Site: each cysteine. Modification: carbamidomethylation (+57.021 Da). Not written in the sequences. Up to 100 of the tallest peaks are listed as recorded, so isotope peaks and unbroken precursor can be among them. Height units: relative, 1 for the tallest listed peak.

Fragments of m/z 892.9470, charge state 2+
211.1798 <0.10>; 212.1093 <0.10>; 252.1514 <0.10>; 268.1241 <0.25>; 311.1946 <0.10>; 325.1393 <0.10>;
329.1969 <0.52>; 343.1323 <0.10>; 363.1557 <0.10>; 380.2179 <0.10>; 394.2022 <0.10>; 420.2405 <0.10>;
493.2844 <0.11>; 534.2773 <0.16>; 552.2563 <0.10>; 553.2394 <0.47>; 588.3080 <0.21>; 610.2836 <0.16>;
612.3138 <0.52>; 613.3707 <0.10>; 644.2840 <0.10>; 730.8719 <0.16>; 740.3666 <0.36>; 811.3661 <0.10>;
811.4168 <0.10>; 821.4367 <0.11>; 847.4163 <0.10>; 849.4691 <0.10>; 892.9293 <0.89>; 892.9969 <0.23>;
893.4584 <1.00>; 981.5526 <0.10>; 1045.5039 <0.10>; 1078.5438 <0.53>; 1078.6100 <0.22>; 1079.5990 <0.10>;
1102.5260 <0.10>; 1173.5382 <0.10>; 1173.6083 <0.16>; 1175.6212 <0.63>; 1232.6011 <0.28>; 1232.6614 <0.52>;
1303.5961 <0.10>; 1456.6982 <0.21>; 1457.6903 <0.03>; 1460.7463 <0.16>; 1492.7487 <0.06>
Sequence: GPP[Oxidation]GPMGPPGLAGAPGEPGR
Reliability: weak
Alternative assignments: GPPGPM[Oxidation]GPPGLAGAPGEPGR - very weak
Precursor neutral mass: 1783.879 Da
Fragment annotation for the leading candidate: 329.1969 [y3] | 612.3138 [y6] | 740.3666 [y8] | 811.4168 [y9] | 1078.5438 [y12] | 1175.6212 [y13] | 588.3080 [y13++] | 1232.6614 [y14] | 1460.7463 [y16] | 730.8719 [y16++] | 268.1241 [b3] | 553.2394 [b6] | 1045.5039 [b12] | 1102.5260 [b13] | 1456.6982 [b17] | 1457.6903 [b17 M+1]

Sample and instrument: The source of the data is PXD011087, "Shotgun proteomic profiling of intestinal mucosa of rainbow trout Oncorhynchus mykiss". In terms of species, the sample is from Oncorhynchus mykiss. Experimental condition: material: posterior intestinal mucosa; treatment: Yersinia ruckeri biotype 1 (CSF007-82) bath exposure; time: 3 days post exposure; extract: FASP tryptic digest. The proteins had been digested by trypsin. Instrument: TripleTOF 5600.